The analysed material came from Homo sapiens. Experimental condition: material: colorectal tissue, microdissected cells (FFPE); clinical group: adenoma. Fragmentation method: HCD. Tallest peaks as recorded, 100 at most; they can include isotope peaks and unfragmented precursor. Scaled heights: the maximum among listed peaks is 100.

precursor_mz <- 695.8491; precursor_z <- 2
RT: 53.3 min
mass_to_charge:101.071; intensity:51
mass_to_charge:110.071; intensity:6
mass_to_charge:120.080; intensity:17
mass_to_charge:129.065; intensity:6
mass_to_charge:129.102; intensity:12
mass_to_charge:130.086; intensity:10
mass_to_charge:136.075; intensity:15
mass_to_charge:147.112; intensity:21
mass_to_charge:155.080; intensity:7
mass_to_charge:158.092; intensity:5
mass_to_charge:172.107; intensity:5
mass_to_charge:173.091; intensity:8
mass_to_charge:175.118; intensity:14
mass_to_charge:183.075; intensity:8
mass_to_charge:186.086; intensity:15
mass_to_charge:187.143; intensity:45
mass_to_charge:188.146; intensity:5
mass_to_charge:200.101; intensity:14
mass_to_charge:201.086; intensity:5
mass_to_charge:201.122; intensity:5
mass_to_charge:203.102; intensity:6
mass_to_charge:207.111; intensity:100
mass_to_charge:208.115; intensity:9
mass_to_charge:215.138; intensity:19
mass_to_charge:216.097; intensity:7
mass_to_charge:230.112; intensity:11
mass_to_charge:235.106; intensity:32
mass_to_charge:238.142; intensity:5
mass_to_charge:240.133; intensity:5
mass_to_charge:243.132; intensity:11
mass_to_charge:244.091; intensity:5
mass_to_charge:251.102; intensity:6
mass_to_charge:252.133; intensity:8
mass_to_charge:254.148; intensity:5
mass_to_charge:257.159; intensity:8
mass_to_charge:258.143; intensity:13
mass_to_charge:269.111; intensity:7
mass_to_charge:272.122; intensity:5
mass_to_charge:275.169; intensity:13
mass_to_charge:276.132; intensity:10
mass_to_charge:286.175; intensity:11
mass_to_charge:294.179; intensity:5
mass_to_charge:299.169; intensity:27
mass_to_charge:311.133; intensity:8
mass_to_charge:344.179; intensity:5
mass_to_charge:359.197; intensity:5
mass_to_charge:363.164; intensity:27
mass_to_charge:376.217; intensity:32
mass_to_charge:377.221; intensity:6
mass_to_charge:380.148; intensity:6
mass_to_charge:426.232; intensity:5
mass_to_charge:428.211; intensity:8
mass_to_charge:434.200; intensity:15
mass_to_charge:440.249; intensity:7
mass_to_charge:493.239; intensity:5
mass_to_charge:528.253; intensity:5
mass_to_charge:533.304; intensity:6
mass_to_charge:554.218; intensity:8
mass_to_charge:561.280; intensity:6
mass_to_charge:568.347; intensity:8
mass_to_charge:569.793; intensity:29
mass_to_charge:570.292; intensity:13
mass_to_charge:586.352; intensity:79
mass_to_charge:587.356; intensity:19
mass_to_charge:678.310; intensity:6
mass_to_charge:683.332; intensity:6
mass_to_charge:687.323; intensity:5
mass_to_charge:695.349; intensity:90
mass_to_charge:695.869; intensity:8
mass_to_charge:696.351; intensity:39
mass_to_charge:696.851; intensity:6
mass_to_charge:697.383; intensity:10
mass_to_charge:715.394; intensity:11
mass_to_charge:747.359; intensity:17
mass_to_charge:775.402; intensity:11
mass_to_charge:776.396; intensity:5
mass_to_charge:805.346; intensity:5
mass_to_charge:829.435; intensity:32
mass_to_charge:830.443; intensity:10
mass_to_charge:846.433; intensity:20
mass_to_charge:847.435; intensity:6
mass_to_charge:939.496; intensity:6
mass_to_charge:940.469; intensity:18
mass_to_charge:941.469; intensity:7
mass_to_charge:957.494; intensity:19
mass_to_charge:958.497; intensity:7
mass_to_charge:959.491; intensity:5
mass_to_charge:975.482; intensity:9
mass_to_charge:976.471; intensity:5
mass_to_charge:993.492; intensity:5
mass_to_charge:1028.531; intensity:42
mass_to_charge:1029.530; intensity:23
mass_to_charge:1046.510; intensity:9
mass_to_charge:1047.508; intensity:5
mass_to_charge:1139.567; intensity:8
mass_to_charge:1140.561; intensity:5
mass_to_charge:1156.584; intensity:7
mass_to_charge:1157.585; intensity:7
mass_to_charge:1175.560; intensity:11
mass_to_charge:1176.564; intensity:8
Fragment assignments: a2+ (207.111) | y5+ (586.352) | immonium Q (101.071) | int(LT-CO) (187.143) | y9+ (1028.531) | y7+ (829.435) | b2+ (235.106) | y3+ (376.217) | y10-H2O++ (569.793) | b3+ (363.164) | y9+ M+1 (1029.530) | y1+ (147.112) | y5+ M+1 (587.356) | int(LT) (215.138) | y8+ (957.494) | y8-NH3+ (940.469) | immonium F (120.080) | b4+ (434.200) | int(QA) (200.101) | y2-NH3+ (258.143) | y10-H2O++ M+1 (570.292) | y2+ (275.169) | y1-H2O+ (129.102) | y6+ (715.394) | int(TQ) (230.112) | y7+ M+1 (830.443) | y1-NH3+ (130.086) | int(FQ) (276.132) | a2+ M+1 (208.115) | y10-NH3+ (1139.567) | y2-H2O+ (257.159) | y5-H2O+ (568.347) | y10+ (1156.584) | int(NE-CO) (216.097) | y8+ M+1 (958.497) | y10+ M+1 (1157.585) | y8-NH3+ M+1 (941.469) | int(PLTQ) (440.249) | y3+ M+1 (377.221) | int(NE) (244.091) | int(LT-CO) M+1 (188.146) | y10-NH3+ M+1 (1140.561) | b7+ (805.346) | int(QA-CO) (172.107)
Call: SFQAQNEPLTQK, probability 99%
Modified residues: none
Mass error: -3.7 ppm
Backbone bonds with an ion: 9 of 11
Taxon: Homo sapiens
Order not shown by the fragments: S1-F2, P8-L9